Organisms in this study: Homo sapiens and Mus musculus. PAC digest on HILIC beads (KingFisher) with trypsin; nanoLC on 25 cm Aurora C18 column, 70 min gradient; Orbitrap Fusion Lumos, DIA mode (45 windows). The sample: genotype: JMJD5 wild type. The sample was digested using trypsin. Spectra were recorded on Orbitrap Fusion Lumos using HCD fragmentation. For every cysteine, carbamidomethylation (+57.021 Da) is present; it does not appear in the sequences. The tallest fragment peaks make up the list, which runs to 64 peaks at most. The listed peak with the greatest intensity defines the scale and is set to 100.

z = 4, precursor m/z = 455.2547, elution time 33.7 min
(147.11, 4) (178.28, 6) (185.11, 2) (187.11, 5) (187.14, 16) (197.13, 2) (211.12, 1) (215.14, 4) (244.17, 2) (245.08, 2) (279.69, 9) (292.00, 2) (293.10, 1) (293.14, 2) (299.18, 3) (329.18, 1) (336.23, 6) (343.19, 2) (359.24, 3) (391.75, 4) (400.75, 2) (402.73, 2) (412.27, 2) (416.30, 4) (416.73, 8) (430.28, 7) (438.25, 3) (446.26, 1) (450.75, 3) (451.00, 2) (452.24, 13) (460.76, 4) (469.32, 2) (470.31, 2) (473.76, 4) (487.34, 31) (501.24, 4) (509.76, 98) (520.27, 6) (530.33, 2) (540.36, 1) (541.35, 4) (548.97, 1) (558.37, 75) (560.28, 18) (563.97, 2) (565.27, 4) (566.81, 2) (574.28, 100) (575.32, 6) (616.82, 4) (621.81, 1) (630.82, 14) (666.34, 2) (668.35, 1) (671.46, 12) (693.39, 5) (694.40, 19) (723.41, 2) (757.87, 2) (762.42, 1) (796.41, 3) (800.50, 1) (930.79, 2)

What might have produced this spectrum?
RSRPTSFADELAARIK
Certainty: confident
Lower-ranked matches: none found

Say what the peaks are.
147.11 → y1
416.30 → y3
487.34 → y4
244.17 → y4++
558.37 → y5
279.69 → y5++
671.46 → y6
336.23 → y6++
800.50 → y7
400.75 → y7++
343.19 → b6++
416.73 → b7++
452.24 → b8++
509.76 → b9++
574.28 → b10++
630.82 → b11++
666.34 → b12++
520.27 → b14+++
469.32 → y4-H2O
470.31 → y4-NH3
541.35 → y5-NH3
391.75 → y7-H2O++
668.35 → b6-NH3
501.24 → b9-NH3++
565.27 → b10-H2O++
621.81 → b11-H2O++
450.75 → parent-H2O++++
451.00 → parent-NH3++++
245.08 → internal-DE
299.18 → internal-AAR
412.27 → internal-LAAR

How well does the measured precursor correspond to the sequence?
The computed m/z is 455.2550; the error is therefore -0.6 ppm.

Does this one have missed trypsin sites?
The enzyme failed to cut after R1 and R14, giving a count of 2.

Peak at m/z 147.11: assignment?
Assignment for m/z 147.11: y1, i.e. the last residue (K), charge 1+.